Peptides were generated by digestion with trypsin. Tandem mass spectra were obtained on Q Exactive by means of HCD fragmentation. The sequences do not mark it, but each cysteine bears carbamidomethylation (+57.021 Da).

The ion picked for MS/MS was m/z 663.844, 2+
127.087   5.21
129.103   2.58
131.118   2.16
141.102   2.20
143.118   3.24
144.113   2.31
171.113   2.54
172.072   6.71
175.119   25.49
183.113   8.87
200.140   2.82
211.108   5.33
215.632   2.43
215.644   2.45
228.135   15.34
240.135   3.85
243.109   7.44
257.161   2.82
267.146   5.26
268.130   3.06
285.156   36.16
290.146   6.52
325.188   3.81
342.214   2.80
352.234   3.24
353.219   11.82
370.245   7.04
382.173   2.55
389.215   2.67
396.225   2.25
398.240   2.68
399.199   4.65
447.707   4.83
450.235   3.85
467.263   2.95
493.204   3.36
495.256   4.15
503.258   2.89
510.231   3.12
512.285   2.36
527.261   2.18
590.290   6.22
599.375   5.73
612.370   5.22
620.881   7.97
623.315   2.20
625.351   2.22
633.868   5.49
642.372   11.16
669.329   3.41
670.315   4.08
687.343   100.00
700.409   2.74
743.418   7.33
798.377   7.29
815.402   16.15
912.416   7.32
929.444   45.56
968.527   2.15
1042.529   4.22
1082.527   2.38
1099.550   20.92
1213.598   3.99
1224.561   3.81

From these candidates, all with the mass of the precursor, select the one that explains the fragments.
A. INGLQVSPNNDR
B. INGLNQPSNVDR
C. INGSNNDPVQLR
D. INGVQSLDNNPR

INGLNQPSNVDR, candidate B. Matches (b and y ions) = 9 for A, 15 for B, 6 for C and 8 for D.

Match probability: 99%
Peak identities:
mz,ion
687.343,y6
929.444,y8
285.156,b3
175.119,y1
1099.550,y10
815.402,y7
228.135,b2
243.109,int NQ
912.416,y8-NH3
798.377,y7-NH3
370.245,a4
172.072,int NG
290.146,y2
590.290,y5
211.108,b2-NH3
267.146,b3-H2O
399.199,y7-H2O++
1042.529,y9
495.256,b5-NH3
670.315,y6-NH3
1213.598,y11
669.329,y6-H2O
143.118,int GL-CO
268.130,b3-NH3
503.258,y4
257.161,a3
200.140,a2
398.240,b4
389.215,y3
171.113,int GL
1082.527,y10-NH3
512.285,b5
623.315,b6-NH3